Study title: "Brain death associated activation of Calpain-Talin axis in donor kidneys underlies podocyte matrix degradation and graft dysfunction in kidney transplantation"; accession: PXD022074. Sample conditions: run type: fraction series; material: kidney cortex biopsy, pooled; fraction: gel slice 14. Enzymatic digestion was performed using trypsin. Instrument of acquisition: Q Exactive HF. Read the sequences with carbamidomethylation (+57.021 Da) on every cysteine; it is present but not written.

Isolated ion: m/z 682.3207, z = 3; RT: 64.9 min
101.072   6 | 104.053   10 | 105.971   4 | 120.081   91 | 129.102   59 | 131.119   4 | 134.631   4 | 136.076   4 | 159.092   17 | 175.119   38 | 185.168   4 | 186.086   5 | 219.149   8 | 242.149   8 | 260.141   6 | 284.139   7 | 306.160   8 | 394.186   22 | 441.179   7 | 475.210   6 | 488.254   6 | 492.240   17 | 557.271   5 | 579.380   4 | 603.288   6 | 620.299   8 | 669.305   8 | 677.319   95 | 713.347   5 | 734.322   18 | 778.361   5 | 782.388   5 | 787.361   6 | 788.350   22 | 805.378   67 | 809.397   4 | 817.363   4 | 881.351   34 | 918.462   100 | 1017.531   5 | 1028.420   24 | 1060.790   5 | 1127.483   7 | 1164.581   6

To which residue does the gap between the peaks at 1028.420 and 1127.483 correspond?
The interval measures 99.063 and matches valine (V), residue mass 99.068.

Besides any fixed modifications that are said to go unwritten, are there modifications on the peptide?
Yes. Modification entry: oxidation on M7.

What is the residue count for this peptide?
Residue count: 16.

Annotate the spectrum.
- y1 +R, 175.119
- y2 +M, 306.160
- y3 +W, 492.240
- y4 +Q, 620.299
- y5 +G, 677.319
- y6 +Q, 805.378
- y7 +L, 918.462
- y8 +V, 1017.531
- b2 +MK, 260.141
- b4 +ID, 488.254
- b5 +D, 603.288
- b6 +M, 734.322
- b7 +M[Oxidation], 881.351
- b7++, 441.179
- b8 +F, 1028.420
- b9 +V, 1127.483
- y3-NH3, 475.210
- y6-NH3, 788.350
- b7-CH4SO, 817.363
- internal-QG, 186.086
- internal-LQ, 242.149
- immonium Q, 101.072
- immonium M, 104.053
- immonium F, 120.081
- immonium W, 159.092

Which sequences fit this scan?
  MKIDDMM[Oxidation]FVLQGQWMR (very likely)

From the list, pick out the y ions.
y1, y2, y3, y4, y5, y6, y7 and y8.

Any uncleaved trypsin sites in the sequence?
Missed after K2; count 1.

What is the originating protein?
Cytochrome b-c1 complex subunit 1, mitochondrial (UQCRC1, P31930), residues 363 to 378.